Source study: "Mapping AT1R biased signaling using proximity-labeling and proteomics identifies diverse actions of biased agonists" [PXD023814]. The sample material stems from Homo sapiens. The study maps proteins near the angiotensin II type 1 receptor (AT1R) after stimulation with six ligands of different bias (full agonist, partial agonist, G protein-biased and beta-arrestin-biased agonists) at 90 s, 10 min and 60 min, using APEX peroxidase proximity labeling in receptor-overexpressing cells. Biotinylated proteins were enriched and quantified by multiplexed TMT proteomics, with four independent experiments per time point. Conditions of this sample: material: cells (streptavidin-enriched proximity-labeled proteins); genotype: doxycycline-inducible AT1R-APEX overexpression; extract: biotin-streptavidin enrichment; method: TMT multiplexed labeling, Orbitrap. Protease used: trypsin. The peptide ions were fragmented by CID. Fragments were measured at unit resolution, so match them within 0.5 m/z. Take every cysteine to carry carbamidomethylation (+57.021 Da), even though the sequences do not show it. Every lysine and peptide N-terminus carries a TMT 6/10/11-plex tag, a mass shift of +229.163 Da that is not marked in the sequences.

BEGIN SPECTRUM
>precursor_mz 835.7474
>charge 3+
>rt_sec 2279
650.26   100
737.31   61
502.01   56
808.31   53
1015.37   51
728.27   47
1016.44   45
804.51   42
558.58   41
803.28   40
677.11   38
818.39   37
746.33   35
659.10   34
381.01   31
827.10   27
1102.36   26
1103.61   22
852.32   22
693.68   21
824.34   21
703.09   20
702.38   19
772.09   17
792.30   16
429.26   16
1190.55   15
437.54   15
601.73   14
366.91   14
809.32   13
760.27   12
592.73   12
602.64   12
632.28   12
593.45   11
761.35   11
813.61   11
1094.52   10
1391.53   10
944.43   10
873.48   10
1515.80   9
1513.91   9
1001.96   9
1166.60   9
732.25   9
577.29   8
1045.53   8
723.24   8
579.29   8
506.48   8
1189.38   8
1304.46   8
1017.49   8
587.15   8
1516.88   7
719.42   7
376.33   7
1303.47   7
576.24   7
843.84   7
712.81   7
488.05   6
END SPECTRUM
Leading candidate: QAPPHIELSNSSPDPMAEAER
Reliability: 99%
Mass error: +1.4 ppm
Backbone bonds with an ion: 11 of 20
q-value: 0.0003
Order not shown by the fragments: Q1-A2, P3-H5, P13-D14, P15-A17, E18-R21
Peaks accounted for: 502.01 (b7 2+), 1015.37 (y9), 558.58 (b8 2+), 803.28 (y7), 746.33 (b12 2+), 659.10 (b10 2+), 381.01 (b5 2+), 1102.36 (y10), 852.32 (b14 2+), 702.38 (b11 2+), 429.26 (b2), 437.54 (b6 2+), 601.73 (b9 2+), 760.27 (b5), 873.48 (b6 or y16 2+), 1001.96 (b17 2+), 1189.38 (y11), 1303.47 (y12)